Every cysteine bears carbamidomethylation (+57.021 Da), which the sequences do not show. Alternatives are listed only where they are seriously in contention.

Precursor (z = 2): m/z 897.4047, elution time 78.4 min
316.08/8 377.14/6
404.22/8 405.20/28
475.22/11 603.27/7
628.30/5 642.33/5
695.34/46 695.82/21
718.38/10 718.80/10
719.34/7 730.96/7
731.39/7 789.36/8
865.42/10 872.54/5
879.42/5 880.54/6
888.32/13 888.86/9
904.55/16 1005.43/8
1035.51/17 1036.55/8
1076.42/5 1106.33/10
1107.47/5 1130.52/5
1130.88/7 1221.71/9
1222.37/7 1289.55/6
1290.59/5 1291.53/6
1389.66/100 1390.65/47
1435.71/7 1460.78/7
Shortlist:
- VSFAPADAMDADGAASAAR	99%
Mods: none
Formula: C74H116N22O28S
Error: -5.7 ppm
Intensity explained: 69%
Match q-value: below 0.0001
Precursor neutral mass: 1792.795 Da
Order not shown by the fragments: V1-F3, P5-A6, G13-A14, S16-R19
Ion assignments: y4 at 404.22, y5 at 475.22, y7 at 603.27, y8 at 718.38, y9 at 789.36, y10 at 904.55, y11 at 1035.51, y12 at 1106.33, y13 at 1221.71, y15 at 1389.66, y15++ at 695.34, y16 at 1460.78, y16++ at 730.96, b4 at 405.20, b10 at 1005.43, b11 at 1076.42, b3-H2O at 316.08, b9-H2O at 872.54, a4 at 377.14, a8 at 731.39, a14 at 1291.53, p-H2O++ at 888.32, y11 13C at 1036.55, y12 13C at 1107.47

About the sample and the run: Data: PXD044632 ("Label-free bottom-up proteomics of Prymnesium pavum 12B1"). Sample species: Prymnesium parvum. Recorded for this sample: strain: 12B1; material: lyophilized cell pellet; extract: tryptic peptides (urea/SDS lysate). Protease for the digest: trypsin. Fragmentation was carried out by CID, with Orbitrap Fusion as the instrument. The fragment scans are low resolution (about ±0.5 m/z).